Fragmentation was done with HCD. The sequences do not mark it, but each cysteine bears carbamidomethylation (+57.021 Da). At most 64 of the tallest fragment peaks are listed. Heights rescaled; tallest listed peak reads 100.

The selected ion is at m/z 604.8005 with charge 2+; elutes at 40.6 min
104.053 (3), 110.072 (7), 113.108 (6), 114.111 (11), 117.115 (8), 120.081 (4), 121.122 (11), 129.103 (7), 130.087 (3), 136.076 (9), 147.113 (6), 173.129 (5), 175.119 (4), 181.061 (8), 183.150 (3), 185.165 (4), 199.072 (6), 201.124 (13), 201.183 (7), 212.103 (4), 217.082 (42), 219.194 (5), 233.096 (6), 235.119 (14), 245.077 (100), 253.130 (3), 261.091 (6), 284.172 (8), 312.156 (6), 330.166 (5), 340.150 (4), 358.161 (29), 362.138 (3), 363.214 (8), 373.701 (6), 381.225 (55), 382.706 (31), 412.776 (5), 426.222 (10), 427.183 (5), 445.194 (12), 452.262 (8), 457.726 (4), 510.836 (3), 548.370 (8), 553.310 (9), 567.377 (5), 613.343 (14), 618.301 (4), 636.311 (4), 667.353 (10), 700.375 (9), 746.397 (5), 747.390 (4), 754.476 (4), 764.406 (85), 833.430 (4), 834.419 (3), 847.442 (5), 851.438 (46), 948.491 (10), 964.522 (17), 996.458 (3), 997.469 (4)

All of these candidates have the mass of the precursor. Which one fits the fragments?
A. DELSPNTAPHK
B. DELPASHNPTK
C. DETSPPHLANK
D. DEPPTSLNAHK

A.

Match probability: 0.99
Identified fragments: 245.077 is b2+; 764.406 is y7+; 381.225 is y3+; 851.438 is y8+; 217.082 is a2+; 382.706 is y7++; 358.161 is b3+; 964.522 is y9+; 235.119 is int PH; 201.124 is int LS; 445.194 is b4+; 667.353 is y6+; 426.222 is y8++; 553.310 is y5+; 284.172 is y2+; 363.214 is y3-H2O+; 452.262 is y4+; 129.103 is y1-H2O+; 110.072 is Imm-H; 373.701 is y7-H2O++; 147.113 is y1+; 746.397 is y7-H2O+; 427.183 is b4-H2O+; 173.129 is int LS-CO; 330.166 is a3+; 833.430 is y8-H2O+; 618.301 is int PNTAPH; 212.103 is int PN; 340.150 is b3-H2O+; 130.087 is y1-NH3+